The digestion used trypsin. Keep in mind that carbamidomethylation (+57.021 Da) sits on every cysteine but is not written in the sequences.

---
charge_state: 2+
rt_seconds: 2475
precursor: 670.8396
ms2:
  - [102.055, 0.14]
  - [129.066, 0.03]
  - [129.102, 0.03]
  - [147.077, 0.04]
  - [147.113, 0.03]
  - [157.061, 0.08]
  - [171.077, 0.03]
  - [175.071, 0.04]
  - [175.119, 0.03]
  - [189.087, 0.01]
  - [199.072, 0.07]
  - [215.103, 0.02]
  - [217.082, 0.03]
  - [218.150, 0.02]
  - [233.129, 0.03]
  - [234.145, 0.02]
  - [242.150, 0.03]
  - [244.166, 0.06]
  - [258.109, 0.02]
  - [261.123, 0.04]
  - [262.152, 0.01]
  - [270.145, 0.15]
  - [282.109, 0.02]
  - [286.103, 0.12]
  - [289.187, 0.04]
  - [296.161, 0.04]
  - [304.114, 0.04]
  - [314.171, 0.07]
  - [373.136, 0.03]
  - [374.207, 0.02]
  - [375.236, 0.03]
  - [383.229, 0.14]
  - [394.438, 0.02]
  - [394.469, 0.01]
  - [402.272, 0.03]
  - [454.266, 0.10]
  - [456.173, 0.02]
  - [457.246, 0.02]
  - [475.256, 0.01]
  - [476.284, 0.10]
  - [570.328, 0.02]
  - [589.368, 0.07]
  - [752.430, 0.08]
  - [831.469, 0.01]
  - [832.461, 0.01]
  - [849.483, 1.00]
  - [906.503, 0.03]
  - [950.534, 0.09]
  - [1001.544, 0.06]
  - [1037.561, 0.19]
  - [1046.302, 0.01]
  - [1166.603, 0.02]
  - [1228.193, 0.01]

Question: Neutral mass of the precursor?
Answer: The value is 1339.665 Da, the product of (m/z − 1.00728) and 2.

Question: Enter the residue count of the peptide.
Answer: 12 residues in total.

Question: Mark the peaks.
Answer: 175.119 y1; 262.152 y2; 375.236 y3; 476.284 y4; 589.368 y5; 752.430 y6; 849.483 y7; 950.534 y8; 1037.561 y9; 1166.603 y10; 175.071 b2; 304.114 b3; 831.469 y7-H2O; 832.461 y7-NH3; 157.061 b2-H2O; 286.103 b3-H2O; 373.136 b4-H2O; 147.077 a2; 171.077 int(ST-H2O); 189.087 int(ST); 199.072 int(SE-H2O); 217.082 int(SE); 233.129 int(PY-CO); 261.123 int(PY); 374.207 int(PYI); 475.256 int(TPYI); 102.055 immonium E

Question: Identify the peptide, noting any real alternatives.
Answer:
* SSESTPYITISR (very high)